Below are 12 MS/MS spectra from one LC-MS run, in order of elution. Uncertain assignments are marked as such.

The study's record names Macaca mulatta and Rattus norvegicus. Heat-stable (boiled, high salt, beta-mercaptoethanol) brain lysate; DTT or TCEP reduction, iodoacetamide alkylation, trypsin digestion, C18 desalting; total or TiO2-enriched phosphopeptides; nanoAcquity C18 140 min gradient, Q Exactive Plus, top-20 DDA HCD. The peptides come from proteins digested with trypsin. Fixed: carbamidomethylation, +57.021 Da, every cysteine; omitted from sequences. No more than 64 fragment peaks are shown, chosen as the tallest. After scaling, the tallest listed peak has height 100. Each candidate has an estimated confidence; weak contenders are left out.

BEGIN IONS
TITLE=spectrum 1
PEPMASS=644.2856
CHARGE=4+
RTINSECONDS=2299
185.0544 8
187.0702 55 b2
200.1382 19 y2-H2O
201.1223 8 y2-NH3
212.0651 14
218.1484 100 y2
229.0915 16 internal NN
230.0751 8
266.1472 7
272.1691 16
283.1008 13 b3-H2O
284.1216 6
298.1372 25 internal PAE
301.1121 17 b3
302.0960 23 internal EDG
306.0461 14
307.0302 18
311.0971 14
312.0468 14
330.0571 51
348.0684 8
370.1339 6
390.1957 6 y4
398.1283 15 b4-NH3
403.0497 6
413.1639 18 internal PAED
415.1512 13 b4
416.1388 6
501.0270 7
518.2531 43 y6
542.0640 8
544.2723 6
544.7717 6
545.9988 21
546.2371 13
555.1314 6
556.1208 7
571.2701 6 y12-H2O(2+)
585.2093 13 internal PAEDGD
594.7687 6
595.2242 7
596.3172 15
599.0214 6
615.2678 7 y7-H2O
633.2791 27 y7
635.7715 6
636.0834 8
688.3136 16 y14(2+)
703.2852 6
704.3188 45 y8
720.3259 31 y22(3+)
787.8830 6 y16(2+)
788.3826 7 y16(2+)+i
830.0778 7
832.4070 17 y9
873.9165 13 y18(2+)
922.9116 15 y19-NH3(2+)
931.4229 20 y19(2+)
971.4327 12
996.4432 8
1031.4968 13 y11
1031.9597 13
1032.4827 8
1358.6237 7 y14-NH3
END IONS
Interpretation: DANNPAEDGDAKTDQAQKADGAGDAK with an M+1 precursor
Confidence in the match: leaning
Alternatives: DANN[Deamidated]PAEDGDAKTDQAQKADGAGDAK (doubtful); DAN[Deamidated]NPAEDGDAKTDQAQKADGAGDAK (doubtful)

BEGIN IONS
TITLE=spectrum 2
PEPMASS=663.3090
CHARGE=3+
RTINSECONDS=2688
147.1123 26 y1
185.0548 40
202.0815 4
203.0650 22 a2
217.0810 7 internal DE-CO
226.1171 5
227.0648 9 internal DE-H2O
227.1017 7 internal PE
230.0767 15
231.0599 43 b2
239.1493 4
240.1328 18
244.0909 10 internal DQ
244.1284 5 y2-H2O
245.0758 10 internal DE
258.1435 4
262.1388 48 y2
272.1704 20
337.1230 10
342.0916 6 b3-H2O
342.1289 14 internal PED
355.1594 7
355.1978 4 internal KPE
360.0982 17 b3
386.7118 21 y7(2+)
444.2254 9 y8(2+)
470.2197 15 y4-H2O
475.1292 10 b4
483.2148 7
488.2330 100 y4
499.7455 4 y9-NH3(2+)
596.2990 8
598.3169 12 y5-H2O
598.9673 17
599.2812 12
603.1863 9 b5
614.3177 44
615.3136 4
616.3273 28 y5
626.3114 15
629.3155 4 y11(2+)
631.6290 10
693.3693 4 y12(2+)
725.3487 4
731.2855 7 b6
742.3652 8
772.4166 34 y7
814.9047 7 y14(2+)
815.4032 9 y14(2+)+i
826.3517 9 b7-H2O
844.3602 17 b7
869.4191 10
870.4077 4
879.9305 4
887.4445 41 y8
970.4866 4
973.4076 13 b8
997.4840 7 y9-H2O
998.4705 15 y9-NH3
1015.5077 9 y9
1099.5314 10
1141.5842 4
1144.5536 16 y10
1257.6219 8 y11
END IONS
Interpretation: N[Deamidated]DEDQKIEQDGVKPEDK
Confidence in the match: fairly confident
Precursor mass error: +1.7 ppm
Species: Rattus norvegicus

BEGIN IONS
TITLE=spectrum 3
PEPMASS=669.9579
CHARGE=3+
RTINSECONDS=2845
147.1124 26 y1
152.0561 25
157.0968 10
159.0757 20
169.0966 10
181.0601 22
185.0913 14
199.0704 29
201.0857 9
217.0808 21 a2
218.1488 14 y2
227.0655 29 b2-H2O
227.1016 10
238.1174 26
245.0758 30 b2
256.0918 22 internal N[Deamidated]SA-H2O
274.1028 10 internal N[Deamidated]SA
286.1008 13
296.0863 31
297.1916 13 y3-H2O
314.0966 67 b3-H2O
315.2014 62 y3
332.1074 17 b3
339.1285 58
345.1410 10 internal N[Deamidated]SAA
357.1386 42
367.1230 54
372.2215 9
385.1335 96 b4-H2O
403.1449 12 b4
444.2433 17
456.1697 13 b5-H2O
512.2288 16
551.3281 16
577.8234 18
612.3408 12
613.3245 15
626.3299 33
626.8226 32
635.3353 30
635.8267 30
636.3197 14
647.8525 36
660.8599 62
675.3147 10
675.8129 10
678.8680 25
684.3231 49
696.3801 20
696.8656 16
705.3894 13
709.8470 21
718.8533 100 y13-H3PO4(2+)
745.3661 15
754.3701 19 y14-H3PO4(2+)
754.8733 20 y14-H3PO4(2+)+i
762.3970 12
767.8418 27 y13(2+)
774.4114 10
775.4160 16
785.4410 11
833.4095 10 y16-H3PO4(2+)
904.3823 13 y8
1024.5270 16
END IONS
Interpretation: EN[Deamidated]SAAPS[Phospho]PIRPHSTS[Phospho]PAK
Confidence in the match: fairly confident
Precursor mass error: +0.9 ppm
Species: Rattus norvegicus

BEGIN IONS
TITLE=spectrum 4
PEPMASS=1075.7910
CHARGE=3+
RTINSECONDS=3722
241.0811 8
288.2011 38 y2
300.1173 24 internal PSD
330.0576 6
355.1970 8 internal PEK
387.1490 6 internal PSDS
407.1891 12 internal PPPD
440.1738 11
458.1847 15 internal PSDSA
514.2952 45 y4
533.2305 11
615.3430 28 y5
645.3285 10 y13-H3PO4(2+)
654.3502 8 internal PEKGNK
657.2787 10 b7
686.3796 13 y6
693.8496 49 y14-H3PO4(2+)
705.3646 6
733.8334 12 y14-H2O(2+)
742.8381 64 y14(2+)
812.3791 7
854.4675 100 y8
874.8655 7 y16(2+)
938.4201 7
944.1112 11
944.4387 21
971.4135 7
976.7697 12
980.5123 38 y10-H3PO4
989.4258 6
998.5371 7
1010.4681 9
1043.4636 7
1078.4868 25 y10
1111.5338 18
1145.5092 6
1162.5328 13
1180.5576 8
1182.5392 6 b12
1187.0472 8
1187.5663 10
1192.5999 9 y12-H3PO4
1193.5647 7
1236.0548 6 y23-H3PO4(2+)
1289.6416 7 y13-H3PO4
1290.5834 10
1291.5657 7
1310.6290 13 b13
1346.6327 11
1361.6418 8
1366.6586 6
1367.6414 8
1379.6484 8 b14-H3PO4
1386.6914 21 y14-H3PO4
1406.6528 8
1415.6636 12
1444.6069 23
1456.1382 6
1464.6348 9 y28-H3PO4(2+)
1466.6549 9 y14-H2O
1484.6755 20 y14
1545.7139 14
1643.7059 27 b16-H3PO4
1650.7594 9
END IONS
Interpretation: AQPSDSAPEKGNKS[Phospho]PS[Phospho]PPPDGS[Phospho]PAATPEIR
Confidence in the match: fairly confident
Precursor mass error: +1.4 ppm
Species: Rattus norvegicus

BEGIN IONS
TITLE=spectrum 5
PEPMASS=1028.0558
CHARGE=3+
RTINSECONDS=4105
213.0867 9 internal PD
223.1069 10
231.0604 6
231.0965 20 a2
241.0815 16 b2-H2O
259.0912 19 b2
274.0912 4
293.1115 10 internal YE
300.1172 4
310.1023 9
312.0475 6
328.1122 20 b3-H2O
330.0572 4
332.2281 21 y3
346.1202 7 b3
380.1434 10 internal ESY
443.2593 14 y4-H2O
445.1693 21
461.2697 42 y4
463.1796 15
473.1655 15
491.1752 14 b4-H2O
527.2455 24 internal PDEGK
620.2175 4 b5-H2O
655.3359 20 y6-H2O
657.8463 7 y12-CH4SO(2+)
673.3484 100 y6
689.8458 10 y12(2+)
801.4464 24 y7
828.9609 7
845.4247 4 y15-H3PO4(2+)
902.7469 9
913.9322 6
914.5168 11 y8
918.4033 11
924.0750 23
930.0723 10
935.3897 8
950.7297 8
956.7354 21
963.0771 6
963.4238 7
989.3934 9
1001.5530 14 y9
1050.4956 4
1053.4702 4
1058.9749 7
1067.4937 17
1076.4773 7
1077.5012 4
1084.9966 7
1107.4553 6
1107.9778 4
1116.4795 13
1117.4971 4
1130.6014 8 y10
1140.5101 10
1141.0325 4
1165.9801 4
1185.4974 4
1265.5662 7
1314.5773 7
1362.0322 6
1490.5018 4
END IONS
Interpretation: EESYES[Phospho]S[Phospho]GEHES[Phospho]LTM[Oxidation]ESLKPDEGKK
Confidence in the match: tentative
Alternatives: EES[Phospho]YES[Phospho]SGEHES[Phospho]LTM[Oxidation]ESLKPDEGKK (doubtful)

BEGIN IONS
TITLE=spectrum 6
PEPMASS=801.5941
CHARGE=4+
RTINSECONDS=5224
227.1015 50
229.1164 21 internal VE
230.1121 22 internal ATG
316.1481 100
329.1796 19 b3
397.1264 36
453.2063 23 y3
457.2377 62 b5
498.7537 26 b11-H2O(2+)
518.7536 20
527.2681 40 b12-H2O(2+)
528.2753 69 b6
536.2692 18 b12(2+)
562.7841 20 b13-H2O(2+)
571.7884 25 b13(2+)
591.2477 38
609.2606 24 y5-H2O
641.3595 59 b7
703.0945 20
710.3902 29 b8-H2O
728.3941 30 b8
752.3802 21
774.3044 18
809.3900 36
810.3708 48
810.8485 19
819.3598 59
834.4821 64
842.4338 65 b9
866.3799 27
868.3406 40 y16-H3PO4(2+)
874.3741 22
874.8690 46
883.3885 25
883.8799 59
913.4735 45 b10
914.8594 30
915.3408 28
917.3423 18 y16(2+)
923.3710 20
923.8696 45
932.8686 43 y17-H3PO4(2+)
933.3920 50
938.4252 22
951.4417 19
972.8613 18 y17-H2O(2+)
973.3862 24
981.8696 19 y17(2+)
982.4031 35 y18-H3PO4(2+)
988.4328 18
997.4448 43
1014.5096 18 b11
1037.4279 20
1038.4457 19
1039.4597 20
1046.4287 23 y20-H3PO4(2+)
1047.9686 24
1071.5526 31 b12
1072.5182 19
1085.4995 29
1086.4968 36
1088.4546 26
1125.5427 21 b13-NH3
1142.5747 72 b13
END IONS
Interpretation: KAEGAALSNATGAVES[Phospho]T[Phospho]SQ[Deamidated]AGDRGSVSSYDR
Confidence in the match: fairly confident
Precursor mass error: +0.6 ppm
Species: Rattus norvegicus

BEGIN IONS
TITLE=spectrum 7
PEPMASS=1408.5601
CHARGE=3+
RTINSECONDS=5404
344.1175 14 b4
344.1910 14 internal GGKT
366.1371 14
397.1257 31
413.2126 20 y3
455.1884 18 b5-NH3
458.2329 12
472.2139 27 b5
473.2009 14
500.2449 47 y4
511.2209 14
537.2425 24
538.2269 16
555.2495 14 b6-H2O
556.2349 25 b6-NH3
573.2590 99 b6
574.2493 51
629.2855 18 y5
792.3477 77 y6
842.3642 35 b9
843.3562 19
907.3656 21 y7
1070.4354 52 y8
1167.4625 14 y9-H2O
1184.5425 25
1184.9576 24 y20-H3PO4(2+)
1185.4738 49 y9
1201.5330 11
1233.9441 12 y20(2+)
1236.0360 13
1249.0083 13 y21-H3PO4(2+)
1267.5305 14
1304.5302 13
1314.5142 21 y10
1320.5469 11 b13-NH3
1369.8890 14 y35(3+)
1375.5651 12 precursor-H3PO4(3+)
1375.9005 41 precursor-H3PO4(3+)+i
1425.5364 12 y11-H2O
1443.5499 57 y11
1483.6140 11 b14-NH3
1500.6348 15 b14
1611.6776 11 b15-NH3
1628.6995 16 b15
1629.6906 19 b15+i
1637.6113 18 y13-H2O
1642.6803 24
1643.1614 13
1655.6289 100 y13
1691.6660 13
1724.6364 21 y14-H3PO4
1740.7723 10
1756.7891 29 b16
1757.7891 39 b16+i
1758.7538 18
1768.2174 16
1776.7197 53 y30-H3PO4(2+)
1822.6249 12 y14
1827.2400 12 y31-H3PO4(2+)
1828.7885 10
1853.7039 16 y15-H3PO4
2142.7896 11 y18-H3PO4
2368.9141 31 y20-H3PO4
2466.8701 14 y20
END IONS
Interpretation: DNGGKTPGDFNYAYQKPESTTES[Phospho]PDEEDYDYESHEK with an M+1 precursor
Confidence in the match: fairly confident
Species: Rattus norvegicus

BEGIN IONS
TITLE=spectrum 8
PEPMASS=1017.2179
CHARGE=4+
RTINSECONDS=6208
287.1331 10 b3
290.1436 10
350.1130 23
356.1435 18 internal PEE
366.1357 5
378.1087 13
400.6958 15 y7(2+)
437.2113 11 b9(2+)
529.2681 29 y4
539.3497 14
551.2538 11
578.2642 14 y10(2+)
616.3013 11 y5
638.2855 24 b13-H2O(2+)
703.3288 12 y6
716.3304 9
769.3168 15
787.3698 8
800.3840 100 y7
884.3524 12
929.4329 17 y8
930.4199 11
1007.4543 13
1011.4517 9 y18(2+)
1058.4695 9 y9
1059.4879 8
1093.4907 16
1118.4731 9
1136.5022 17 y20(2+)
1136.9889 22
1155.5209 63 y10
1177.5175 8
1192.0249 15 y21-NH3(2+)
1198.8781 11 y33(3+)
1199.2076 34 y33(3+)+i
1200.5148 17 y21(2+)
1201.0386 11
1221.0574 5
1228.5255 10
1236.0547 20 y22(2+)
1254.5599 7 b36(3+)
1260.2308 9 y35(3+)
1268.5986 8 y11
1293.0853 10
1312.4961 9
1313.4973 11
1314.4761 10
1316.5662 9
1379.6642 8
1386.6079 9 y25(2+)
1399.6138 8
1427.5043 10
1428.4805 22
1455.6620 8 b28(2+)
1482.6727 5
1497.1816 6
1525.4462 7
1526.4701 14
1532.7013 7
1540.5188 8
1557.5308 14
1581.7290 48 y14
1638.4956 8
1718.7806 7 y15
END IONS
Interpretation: ASQPSPPAHEAGYSTLAQSYTSDHPSELPEEPSSPQER with an M+1 precursor
Confidence in the match: fairly confident
Species: Rattus norvegicus

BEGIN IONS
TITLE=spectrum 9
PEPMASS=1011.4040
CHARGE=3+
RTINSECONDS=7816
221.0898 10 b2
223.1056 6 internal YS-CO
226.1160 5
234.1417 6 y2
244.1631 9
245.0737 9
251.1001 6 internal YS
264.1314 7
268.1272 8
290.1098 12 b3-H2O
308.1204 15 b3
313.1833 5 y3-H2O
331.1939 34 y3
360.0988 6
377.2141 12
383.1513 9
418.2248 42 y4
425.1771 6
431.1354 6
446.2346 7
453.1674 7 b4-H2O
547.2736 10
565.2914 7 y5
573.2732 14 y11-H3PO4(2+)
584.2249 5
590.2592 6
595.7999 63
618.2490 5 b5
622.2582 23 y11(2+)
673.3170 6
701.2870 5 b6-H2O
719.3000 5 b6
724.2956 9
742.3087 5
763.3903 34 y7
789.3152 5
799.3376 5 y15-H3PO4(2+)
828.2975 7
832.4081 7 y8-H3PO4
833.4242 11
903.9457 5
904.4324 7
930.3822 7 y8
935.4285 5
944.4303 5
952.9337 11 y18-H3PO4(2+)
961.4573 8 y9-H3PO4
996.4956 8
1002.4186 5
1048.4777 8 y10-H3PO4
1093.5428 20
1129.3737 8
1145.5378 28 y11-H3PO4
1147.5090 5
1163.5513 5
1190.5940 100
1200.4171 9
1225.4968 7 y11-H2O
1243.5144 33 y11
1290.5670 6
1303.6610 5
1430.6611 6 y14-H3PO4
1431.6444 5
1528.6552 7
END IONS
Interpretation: GYSYFTGSS[Phospho]PPLS[Phospho]PSTPSES[Phospho]PTFSPSK
Confidence in the match: leaning
Alternatives: GYSYFTGS[Phospho]SPPLS[Phospho]PSTPSES[Phospho]PTFSPSK (doubtful)
Species: Rattus norvegicus

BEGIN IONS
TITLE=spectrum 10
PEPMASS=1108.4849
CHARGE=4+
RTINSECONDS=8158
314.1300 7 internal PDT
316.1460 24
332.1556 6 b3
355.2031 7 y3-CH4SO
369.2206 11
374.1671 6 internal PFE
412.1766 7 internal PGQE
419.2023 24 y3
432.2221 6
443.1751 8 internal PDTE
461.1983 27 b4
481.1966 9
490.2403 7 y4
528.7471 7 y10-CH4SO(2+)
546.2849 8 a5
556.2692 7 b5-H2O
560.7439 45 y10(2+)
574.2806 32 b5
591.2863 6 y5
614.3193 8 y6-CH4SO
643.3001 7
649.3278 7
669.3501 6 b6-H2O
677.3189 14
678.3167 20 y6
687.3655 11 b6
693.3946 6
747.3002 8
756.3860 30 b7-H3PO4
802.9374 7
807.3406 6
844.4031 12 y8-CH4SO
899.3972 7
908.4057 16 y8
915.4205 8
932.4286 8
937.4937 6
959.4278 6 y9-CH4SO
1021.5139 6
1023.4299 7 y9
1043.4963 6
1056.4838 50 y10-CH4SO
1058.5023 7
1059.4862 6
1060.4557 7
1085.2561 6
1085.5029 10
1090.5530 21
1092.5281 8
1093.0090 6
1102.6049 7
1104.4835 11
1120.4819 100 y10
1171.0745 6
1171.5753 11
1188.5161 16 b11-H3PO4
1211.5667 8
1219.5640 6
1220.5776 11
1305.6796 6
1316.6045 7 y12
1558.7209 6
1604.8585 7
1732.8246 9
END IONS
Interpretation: SPFEIIS[Phospho]PPAS[Phospho]PPEMTGQRVPSAPGQES[Phospho]PVPDTESTAPM[Oxidation]R
Confidence in the match: tentative
Alternatives: SPFEIIS[Phospho]PPAS[Phospho]PPEMTGQRVPS[Phospho]APGQESPVPDTESTAPM[Oxidation]R (doubtful); SPFEIIS[Phospho]PPAS[Phospho]PPEMT[Phospho]GQRVPSAPGQESPVPDTESTAPM[Oxidation]R (doubtful); SPFEIIS[Phospho]PPASPPEMTGQRVPS[Phospho]APGQES[Phospho]PVPDTESTAPM[Oxidation]R (doubtful)

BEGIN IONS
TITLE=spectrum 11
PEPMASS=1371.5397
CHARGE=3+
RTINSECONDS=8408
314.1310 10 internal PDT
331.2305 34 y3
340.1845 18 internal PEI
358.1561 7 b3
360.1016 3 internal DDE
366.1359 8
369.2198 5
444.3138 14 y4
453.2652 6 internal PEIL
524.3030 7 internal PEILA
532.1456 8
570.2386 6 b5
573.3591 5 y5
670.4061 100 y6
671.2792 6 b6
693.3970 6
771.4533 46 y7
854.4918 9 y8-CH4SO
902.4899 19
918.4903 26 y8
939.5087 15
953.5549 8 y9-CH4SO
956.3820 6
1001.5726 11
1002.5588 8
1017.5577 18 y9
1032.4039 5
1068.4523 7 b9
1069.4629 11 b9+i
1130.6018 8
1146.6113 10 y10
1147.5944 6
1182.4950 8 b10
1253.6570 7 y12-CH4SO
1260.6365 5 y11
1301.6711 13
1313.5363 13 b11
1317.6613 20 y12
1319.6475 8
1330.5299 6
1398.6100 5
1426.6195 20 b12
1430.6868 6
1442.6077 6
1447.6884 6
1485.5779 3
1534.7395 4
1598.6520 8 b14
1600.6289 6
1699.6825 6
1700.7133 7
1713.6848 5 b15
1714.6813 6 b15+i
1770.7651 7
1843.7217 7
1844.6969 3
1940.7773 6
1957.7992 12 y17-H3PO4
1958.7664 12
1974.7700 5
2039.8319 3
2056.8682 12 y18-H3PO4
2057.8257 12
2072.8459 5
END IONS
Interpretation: IDEPDTPYHNMIGDDEDVCS[Phospho]DS[Phospho]EGNEVM[Oxidation]TPEILAK with an M+1 precursor
Confidence in the match: confident
Species: Rattus norvegicus

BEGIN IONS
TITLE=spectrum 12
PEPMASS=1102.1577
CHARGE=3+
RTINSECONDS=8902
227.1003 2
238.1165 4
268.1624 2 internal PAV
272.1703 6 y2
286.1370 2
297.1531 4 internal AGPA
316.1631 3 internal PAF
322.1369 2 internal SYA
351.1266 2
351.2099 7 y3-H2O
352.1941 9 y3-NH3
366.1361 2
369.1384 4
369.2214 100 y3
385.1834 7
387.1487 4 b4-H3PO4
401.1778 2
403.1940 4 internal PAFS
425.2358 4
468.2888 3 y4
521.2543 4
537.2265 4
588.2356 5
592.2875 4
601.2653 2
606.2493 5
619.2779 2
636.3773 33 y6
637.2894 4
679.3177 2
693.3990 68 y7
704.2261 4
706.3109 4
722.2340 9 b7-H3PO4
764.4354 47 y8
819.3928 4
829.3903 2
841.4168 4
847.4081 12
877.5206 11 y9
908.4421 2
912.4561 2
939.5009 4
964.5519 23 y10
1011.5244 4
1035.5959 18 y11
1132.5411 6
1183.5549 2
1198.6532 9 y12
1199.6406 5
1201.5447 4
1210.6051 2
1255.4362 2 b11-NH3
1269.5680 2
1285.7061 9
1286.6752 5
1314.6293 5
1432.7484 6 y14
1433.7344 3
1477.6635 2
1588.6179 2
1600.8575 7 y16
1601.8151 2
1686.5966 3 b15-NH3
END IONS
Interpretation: ETSS[Phospho]PAS[Phospho]PQNLQSDTPAFSYASLAGPAVPPR with an M+1 precursor
Confidence in the match: doubtful
Alternatives: ETSS[Phospho]PASPQNLQSDT[Phospho]PAFSYASLAGPAVPPR with an M+1 precursor (doubtful); ETS[Phospho]SPAS[Phospho]PQNLQSDTPAFSYASLAGPAVPPR with an M+1 precursor (doubtful); ETSS[Phospho]PASPQNLQS[Phospho]DTPAFSYASLAGPAVPPR with an M+1 precursor (doubtful)